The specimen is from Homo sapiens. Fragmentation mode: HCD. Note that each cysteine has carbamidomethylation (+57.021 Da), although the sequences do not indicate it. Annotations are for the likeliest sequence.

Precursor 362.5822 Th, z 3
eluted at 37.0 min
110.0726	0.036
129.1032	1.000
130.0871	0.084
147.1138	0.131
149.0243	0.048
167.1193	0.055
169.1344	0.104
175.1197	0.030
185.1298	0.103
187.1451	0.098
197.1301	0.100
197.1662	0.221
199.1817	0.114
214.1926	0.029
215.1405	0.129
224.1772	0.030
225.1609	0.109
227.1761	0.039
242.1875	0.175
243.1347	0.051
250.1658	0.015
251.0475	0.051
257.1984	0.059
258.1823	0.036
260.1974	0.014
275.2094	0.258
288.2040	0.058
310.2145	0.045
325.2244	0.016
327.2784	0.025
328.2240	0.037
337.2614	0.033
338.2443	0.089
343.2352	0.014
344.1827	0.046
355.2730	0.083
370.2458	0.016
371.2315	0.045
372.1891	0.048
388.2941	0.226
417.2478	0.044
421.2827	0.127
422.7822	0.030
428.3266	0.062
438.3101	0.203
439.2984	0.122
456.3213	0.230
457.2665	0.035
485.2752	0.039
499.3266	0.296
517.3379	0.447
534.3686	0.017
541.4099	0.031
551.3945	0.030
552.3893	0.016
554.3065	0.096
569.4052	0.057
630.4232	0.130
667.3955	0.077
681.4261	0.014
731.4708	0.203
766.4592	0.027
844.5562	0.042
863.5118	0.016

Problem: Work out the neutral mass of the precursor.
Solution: Taking the proton mass 1.00728 off the m/z and then multiplying by 3 gives 1084.725 Da.

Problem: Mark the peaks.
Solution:
| m/z | ion |
|---|---|
| 129.1032 | y1-H2O |
| 517.3379 | y4 |
| 499.3266 | y4-H2O |
| 275.2094 | y2 |
| 456.3213 | b4 |
| 388.2941 | y3 |
| 438.3101 | b4-H2O |
| 731.4708 | y6 |
| 242.1875 | b2 |
| 147.1138 | y1 |
| 630.4232 | y5 |
| 215.1405 | LT internal |
| 439.2984 | b4-NH3 |
| 199.1817 | IL-CO internal |
| 225.1609 | b2-NH3 |
| 169.1344 | b3-H2O^2 |
| 197.1301 | LT-H2O internal |
| 187.1451 | LT-CO internal |
| 338.2443 | b3-NH3 |
| 130.0871 | y1-NH3 |
| 355.2730 | b3 |
| 428.3266 | a4 |
| 257.1984 | y2-H2O |
| 569.4052 | b5 |
| 243.1347 | IE internal |
| 344.1827 | TIE internal |
| 371.2315 | EIK internal |
| 310.2145 | ILT-H2O internal |
| 844.5562 | y7 |
| 227.1761 | IL internal |
| 328.2240 | ILT internal |
| 258.1823 | y2-NH3 |
| 457.2665 | LTIE internal |
| 337.2614 | b3-H2O |
| 541.4099 | a5 |
| 224.1772 | b2-H2O |
| 551.3945 | b5-H2O |
| 422.7822 | y7^2 |
| 214.1926 | a2 |
| 327.2784 | a3 |
| 250.1658 | y4-H2O^2 |
| 681.4261 | b6-NH3 |

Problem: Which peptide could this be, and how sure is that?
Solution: KILTIEIKK, 99%
Apparently also in the isolation window: LKQDPPVIHELR, 4+, precursor 361.96. Ions: y1 175.1197, y2 288.2040, b3 370.2458, y3 417.2478, b4 485.2752, y4 554.3065, y5 667.3955, y6 766.4592, y7 863.5118